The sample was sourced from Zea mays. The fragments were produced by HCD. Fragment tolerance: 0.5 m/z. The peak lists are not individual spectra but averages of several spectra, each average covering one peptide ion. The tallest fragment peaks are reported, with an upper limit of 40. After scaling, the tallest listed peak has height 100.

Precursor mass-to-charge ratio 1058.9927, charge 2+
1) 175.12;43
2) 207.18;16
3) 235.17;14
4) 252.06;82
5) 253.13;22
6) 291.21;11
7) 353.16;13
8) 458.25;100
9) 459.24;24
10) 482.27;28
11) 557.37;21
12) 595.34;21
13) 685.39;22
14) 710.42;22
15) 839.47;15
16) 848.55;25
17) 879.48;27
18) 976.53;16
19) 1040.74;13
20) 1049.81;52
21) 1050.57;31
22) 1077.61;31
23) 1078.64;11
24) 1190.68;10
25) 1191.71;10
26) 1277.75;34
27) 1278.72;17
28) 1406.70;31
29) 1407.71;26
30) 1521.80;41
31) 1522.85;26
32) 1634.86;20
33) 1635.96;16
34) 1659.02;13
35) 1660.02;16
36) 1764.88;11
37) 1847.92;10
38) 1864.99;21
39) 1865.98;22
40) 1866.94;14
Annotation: 175.12 y(1)+; 458.25 y(4)+; 557.37 y(5)+; 685.39 y(6)+; 848.55 y(7)+; 1191.71 y(10)+; 1278.72 y(11)+; 1407.71 y(12)+; 1764.88 y(15)+; 1865.98 y(16)+; 252.06 b(2)+; 353.16 b(3)+; 482.27 b(4)+; 595.34 b(5)+; 710.42 b(6)+; 839.47 b(7)+; 1847.92 y(16)-H2O+; 235.17 b(2)-NH3+; 1049.81 prec-H2O++; 459.24 y(4)+ isotope; 1866.94 y(16)+ isotope
Likeliest peptide: HNTEIDESLTQ(+0.98)YQVPADR
Match confidence: confident, 98%
Backbone bonds with an ion: 12 of 17
Residues whose order the peaks leave open: H1-N2, L9-Q11, P15-D17